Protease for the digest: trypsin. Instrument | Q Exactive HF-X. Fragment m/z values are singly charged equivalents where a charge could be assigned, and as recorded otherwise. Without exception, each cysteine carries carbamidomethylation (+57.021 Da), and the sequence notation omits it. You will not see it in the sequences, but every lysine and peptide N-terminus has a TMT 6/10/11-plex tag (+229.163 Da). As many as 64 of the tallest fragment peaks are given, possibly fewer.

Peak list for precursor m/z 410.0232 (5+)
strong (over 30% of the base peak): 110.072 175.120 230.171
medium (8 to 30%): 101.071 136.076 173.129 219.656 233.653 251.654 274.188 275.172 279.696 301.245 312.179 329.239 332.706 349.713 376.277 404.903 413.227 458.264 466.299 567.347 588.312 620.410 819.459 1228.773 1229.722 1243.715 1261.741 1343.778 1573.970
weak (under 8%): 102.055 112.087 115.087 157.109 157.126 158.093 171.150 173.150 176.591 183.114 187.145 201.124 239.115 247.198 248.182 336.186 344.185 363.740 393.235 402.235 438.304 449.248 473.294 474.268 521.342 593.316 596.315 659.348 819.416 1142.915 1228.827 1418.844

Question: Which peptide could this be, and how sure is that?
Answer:
1) VHTVVDRPQQPM[Oxidation]THR | confident, 99%

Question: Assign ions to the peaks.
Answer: 101.071 = immonium Q, 110.072 = immonium H, 112.087 = immonium R-NH3, 157.109 = y1-H2O, 158.093 = y1-NH3, 175.120 = y1, 230.171 = intact tag, 233.653 = b2²⁺, 275.172 = b3-H2O²⁺, 301.245 = a1, 312.179 = y2, 329.239 = b1, 413.227 = y3, 438.304 = a2, 466.299 = b2, 567.347 = b3, 593.316 = y5-CH4SO, 1243.715 = b9-H2O

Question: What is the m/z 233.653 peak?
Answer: Ion: b2²⁺. m/z: 233.653. Corresponds to the first 2 residues (VH), charge 2+.

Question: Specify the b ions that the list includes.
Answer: b1, b2 and b3.